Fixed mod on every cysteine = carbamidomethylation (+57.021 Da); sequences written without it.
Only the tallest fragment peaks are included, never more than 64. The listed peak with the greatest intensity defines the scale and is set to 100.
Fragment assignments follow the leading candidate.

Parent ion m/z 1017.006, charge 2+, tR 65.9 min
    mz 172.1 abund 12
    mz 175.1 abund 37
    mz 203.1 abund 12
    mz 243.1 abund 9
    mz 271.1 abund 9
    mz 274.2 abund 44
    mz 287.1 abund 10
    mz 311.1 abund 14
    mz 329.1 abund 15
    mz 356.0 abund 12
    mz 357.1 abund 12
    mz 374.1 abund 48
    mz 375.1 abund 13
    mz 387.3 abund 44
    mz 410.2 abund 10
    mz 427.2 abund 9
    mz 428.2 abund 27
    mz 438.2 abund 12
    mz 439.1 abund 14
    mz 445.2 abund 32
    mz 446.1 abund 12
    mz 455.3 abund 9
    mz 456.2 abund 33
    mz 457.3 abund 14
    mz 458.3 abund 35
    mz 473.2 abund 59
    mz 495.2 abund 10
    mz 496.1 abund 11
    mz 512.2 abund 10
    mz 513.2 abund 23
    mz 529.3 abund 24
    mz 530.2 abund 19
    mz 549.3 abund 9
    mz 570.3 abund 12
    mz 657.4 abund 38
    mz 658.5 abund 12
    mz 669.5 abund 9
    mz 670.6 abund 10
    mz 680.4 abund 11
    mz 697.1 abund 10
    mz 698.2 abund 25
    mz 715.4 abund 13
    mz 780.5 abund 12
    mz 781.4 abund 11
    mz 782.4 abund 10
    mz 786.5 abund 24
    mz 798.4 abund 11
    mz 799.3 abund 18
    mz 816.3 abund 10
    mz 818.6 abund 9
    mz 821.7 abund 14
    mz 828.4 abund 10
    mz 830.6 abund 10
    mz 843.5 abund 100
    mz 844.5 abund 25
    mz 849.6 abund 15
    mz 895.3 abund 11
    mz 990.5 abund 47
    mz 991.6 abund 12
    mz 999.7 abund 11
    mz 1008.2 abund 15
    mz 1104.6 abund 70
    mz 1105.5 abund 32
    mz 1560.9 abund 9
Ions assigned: 843.5 y8, 1104.6 y10, 473.2 b5, 374.1 b4, 990.5 y9, 274.2 y2, 387.3 y3, 657.4 y6, 175.1 y1 or a2, 458.3 y4, 456.2 b5-NH3, 445.2 a5, 1105.5 y10 iso1, 698.2 b8-NH3, 844.5 y8 iso1, 529.3 y5, 786.5 y7, 513.2 b6-NH3, 530.2 b6, 799.3 b9-NH3, 1008.2 precursor-H2O++, 457.3 b5-NH3 iso1, 715.4 b8, 375.1 b4 iso1, 357.1 b4-NH3, 203.1 b2, 570.3 b7-NH3, 991.6 y9 iso1, 356.0 b4-H2O, 658.5 y6 iso1, 798.4 b9-H2O, 512.2 b6-H2O, 830.6 y16++, 816.3 b9, 455.3 b5-H2O, 1560.9 y15
Call: SDGNVGGQTINFGEQAAIVR
Reliability: very high, 99%
Mods: none; Formula: C85H137N27O31; Intensity explained: 75%; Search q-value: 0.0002; Measured neutral mass: 2031.997 Da

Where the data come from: The study covers Rhizobium sp. Leaf68 and Sphingomonas sp. Leaf257. Protein cleavage by trypsin. Instrument: Orbitrap Fusion, HCD. MS2 resolution: low (0.5 m/z tolerance).